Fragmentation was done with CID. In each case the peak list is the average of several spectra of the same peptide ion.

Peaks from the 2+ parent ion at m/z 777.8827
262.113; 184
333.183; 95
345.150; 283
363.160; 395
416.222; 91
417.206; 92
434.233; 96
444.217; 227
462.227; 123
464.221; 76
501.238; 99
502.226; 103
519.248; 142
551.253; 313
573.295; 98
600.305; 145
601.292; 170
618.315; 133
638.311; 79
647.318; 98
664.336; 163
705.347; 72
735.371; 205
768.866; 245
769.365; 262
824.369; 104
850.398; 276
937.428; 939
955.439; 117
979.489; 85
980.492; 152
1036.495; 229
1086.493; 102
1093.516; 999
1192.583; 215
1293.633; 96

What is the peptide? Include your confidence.
FNTVGVSDAISMGTR
Est. probability: 0.99

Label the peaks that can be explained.
b(2)+	262.113
y(3)+	333.183
b(3)-H2O+	345.150
b(3)+	363.160
a(4)+	434.233
b(4)-H2O+	444.217
b(4)+	462.227
y(4)+	464.221
b(5)-H2O+	501.238
b(5)-NH3+	502.226
b(5)+	519.248
y(5)+	551.253
b(6)-H2O+	600.305
b(6)-NH3+	601.292
b(6)+	618.315
y(13)-H2O++	638.311
y(13)++	647.318
y(6)+	664.336
b(7)+	705.347
y(7)+	735.371
prec-H2O++	768.866
prec-NH3++	769.365
y(8)+	850.398
y(9)+	937.428
y(10)+	1036.495
y(11)+	1093.516
y(12)+	1192.583
y(13)+	1293.633

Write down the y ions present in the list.
y3, y4, y5, y6, y7, y8, y9, y10, y11, y12 and y13.